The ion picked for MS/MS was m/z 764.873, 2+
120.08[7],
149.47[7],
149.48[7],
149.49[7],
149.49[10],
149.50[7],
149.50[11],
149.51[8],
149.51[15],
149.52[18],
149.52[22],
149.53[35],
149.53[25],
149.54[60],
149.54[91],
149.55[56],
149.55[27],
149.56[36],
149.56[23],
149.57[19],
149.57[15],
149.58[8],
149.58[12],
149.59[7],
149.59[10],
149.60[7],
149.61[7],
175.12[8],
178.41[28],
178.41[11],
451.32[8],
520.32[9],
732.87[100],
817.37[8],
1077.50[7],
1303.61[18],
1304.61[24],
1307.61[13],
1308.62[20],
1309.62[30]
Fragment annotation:
175.12 y1 +R
1077.50 y8
732.87 p-CH4SO 2+
Peptide: [+304.2071]-M[+15.9949]WQSMC[+57.0215]PLR (probable, 90%)
Intensity explained: 14% | Bonds covered: 2 of 8 | Protein match: U5 small nuclear ribonucleoprotein 200 kDa helicase (SNRNP200, O75643) | Organism: Homo sapiens | Stretches of unproven order: W2-L8

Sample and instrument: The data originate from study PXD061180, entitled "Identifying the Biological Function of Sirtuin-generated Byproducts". Source species: Homo sapiens. The enzyme used for digestion was trypsin. Spectra were acquired by HCD fragmentation; the instrument was Orbitrap Fusion Lumos.